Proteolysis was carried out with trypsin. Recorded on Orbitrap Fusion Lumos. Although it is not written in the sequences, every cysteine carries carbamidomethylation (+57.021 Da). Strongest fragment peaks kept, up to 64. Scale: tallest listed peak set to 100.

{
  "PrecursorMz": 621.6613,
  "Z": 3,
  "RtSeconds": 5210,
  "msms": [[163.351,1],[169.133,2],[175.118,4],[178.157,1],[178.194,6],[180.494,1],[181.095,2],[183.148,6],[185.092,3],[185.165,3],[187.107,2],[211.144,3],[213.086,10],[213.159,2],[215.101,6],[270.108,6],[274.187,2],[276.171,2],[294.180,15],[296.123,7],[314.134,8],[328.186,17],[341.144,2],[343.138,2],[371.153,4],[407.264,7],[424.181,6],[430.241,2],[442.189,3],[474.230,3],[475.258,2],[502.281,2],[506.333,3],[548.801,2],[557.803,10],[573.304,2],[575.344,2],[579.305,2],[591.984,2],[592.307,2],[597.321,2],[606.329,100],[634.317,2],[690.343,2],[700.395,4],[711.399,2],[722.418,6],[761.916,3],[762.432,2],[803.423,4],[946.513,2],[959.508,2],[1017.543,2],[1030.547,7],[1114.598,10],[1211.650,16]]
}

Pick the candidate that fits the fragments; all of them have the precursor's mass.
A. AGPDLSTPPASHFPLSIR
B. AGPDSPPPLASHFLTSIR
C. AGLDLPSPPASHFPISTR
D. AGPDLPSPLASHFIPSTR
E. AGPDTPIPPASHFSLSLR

Chosen: E (AGPDTPIPPASHFSLSLR). Matched b and y ions: 3 for A, 3 for B, 2 for C, 4 for D and 14 for E.

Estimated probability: 99%
Annotated peaks:
y1	175.118
y5	575.344
y6	722.418
y7 2+	430.241
y8	946.513
y9	1017.543
y10	1114.598
y10 2+	557.803
y11	1211.650
y11 2+	606.329
y13 2+	711.399
y14 2+	761.916
b4	341.144
b5	442.189
y10-H2O 2+	548.801
y11-H2O 2+	597.321
b5-H2O	424.181
b7-H2O	634.317
int PI-CO	183.148
int PD-CO	185.092
int PI	211.144
int PD	213.086
int GPD	270.108
int PDT-H2O	296.123
int PDT	314.134
int GPDT	371.153